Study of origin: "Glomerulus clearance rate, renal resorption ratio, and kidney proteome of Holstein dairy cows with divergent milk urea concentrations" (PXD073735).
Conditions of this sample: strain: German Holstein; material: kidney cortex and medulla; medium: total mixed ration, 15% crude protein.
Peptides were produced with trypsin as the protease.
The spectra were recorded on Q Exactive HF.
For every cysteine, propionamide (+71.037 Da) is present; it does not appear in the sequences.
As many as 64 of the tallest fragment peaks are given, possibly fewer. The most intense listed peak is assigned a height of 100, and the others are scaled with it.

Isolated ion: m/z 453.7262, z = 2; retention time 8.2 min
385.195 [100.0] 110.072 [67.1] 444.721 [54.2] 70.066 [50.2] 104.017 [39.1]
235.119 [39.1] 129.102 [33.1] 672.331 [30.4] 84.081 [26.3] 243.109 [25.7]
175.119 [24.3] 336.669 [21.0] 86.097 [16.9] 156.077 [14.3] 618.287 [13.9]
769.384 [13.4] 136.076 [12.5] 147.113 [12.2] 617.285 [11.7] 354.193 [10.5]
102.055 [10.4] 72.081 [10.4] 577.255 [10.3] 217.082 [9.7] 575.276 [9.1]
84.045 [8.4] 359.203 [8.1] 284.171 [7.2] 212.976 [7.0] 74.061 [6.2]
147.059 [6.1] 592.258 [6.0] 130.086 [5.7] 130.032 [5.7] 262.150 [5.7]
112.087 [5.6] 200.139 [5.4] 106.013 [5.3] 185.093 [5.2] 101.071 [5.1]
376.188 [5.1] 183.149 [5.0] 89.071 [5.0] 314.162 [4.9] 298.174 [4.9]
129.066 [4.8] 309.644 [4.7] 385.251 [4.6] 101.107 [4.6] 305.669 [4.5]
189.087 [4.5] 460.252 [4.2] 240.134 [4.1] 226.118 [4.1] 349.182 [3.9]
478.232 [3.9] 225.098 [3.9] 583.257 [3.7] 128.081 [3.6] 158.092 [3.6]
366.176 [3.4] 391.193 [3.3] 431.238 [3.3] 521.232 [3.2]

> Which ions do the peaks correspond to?
385.195 y7++; 110.072 imm(H); 444.721 p-H2O++; 70.066 imm(P); 235.119 b2; 672.331 y6; 175.119 y1; 336.669 y6++; 769.384 y7; 102.055 imm(E); 217.082 internal-SE; 575.276 y5; 84.045 imm(E-H2O); 359.203 y3; 262.150 y2; 112.087 imm(R-NH3); 185.093 internal-PS; 376.188 y7-H2O++; 314.162 b3-H2O; 189.087 internal-SE-CO; 158.092 y1-NH3

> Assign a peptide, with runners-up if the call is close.
HPPSEPSR
Reliability: very strong, 99%
Lower-ranked matches: nothing close

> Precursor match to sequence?
The expected m/z is 453.7250, making the error +2.6 ppm.

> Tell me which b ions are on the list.
b2.

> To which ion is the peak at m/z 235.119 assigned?
m/z 235.119 is labelled b2, which refers to the first 2 residues (HP), charge 1+.